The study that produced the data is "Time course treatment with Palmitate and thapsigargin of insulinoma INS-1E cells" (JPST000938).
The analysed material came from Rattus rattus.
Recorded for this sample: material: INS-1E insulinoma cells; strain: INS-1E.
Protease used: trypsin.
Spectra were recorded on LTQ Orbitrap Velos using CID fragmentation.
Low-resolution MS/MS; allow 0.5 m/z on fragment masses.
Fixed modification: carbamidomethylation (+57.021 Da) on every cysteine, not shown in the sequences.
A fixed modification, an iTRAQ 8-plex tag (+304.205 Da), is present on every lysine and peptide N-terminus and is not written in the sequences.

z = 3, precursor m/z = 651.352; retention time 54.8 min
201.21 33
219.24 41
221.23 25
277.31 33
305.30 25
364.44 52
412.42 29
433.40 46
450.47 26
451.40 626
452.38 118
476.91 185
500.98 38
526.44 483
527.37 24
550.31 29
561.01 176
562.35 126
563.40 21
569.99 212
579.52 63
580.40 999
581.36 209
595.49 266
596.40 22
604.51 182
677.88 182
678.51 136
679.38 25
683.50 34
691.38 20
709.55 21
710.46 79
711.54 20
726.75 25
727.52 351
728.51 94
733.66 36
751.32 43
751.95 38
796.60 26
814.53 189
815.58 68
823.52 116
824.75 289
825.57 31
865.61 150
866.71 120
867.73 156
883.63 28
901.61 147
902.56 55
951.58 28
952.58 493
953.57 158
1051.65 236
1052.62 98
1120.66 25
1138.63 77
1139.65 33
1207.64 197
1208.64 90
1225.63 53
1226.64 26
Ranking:
- FEELEVSSFEK - 99%
Mods: only the fixed ones; Elemental formula: C75[13C]14H138N18[15N]2O28; Share of listed intensity explained: 70%; Bonds covered: 7 of 10; Source protein: 3-dehydrosphinganine reductase (Kdsr, A0A8I6AMK1); Protein positions: 130-140; Precursor neutral mass: 1951.034 Da
Peak labels: [(451.40, "y1"), (580.40, "y2"), (727.52, "y3"), (364.44, "y3++"), (814.53, "y4"), (901.61, "y5"), (500.98, "y6++"), (823.52, "b4"), (952.58, "b5"), (476.91, "b5++"), (1051.65, "b6"), (526.44, "b6++"), (1138.63, "b7"), (569.99, "b7++"), (1225.63, "b8"), (433.40, "y1-H2O"), (562.35, "y2-H2O"), (709.55, "y3-H2O"), (796.60, "y4-H2O"), (1120.66, "b7-H2O"), (561.01, "b7-H2O++"), (1207.64, "b8-H2O"), (604.51, "b8-H2O++"), (728.51, "y3 isotope"), (815.58, "y4 isotope"), (902.56, "y5 isotope"), (953.57, "b5 isotope"), (1052.62, "b6 isotope"), (1139.65, "b7 isotope"), (1208.64, "b8-H2O isotope"), (1226.64, "b8 isotope")]